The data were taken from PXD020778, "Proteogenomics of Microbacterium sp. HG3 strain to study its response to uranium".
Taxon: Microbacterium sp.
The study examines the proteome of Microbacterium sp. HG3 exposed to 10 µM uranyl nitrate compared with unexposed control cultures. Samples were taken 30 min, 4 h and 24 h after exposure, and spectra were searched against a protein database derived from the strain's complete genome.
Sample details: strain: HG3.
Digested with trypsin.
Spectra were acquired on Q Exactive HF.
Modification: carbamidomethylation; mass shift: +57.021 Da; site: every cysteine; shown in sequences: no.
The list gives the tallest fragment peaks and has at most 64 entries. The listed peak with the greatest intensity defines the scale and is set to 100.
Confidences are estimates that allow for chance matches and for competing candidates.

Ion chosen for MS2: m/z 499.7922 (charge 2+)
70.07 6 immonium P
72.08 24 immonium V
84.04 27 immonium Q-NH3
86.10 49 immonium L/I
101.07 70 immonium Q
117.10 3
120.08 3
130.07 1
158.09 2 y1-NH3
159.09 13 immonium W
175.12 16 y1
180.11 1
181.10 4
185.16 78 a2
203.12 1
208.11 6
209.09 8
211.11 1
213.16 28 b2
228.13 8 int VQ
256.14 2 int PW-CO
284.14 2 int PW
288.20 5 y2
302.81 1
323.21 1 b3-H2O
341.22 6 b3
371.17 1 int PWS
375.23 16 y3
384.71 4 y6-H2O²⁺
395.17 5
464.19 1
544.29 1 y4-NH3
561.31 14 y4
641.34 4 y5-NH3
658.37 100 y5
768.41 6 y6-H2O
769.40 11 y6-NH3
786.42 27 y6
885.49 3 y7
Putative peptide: LVQPWSLR - 0.99
Modifications: none; Calculated monoisotopic mass: 997.5709 Da; Observed mass: 997.570 Da; Order taken from the database: none